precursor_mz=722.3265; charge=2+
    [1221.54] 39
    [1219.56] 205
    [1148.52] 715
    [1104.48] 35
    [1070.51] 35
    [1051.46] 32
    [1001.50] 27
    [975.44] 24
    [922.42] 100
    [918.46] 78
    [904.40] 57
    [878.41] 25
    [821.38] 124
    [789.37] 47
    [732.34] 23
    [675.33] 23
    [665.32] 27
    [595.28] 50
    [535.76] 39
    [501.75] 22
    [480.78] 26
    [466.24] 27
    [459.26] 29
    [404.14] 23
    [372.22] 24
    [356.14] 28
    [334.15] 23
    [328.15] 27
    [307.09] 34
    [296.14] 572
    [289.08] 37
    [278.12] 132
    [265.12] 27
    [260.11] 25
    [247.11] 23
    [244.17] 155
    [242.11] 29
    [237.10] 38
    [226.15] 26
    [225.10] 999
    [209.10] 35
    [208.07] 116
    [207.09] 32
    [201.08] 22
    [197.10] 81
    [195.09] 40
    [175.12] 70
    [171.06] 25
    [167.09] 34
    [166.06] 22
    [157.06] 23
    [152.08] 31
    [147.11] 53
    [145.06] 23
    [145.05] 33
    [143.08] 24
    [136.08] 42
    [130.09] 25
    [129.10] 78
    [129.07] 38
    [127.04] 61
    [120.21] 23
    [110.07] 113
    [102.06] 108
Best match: SHAPETPEEYQR [0.99]
Modifications: none
Formula: C61H90N18O23
Theoretical neutral mass: 1442.6426 Da
Backbone bonds with an ion: 8 of 11
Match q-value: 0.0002
Neutral mass: 1442.638 Da
Order not fixed by the main ion series: S1-H2, P7-E8, Y10-Q11
Explained peaks: y1 = 175.12 | y3 = 466.24 | y4 = 595.28 | y6 = 821.38 | y7 = 922.42 | y8 = 1051.46 | y9 = 1148.52 | y10 = 1219.56 | b2 = 225.10 | b3 = 296.14 | b2-H2O = 207.09 | b3-H2O = 278.12 | a2 = 197.10 | internal HA = 209.10 | internal PET = 328.15 | internal PEE = 356.14 | immonium E = 102.06 | immonium H = 110.07 | immonium Y = 136.08

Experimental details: Taxonomy: Drosophila melanogaster. Enzyme: trypsin. Tandem mass spectra were obtained on Q Exactive by means of HCD fragmentation.